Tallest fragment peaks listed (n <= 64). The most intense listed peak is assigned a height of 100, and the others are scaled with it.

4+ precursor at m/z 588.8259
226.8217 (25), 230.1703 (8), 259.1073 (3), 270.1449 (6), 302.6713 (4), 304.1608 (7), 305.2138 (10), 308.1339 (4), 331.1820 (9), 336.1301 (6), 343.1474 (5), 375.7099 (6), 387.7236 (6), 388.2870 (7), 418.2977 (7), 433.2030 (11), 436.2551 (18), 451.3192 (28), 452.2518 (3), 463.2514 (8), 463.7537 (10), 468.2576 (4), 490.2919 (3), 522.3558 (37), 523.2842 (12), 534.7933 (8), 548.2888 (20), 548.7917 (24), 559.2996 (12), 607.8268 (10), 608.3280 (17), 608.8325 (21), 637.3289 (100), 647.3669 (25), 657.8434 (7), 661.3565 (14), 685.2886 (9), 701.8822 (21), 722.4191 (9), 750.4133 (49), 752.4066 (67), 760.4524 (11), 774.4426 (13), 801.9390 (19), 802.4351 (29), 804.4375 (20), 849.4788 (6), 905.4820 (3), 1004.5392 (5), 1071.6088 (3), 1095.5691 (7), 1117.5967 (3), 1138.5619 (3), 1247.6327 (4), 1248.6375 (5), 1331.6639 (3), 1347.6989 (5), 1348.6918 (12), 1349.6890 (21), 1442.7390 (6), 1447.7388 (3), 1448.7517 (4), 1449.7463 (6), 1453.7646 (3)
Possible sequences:
1. (+304.21)-MSNLVTSVVK(+304.21)HDEER, 99%
Chemical formula: C88[13C]14H172N24[15N]4O32S | Monoisotopic mass: 2351.2764 Da | Explained intensity: 48% | Bonds covered: 11 of 14 | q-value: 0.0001
Annotated peaks: 637.3289 (b3), 752.4066 (y10^2+), 750.4133 (b4), 802.4351 (y11^2+ iso1), 608.8325 (y7^2+), 701.8822 (y9^2+), 801.9390 (y11^2+), 436.2551 (b1), 559.2996 (y6^2+), 523.2842 (b2), 433.2030 (y3), 305.2138 (whole tag), 722.4191 (a4), 685.2886 (y5), 304.1608 (y2), 849.4788 (b5), 343.1474 (y5^2+), 468.2576 (y9^3+), 1117.5967 (y6)

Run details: Digest: trypsin. Instrument | Orbitrap Fusion Lumos.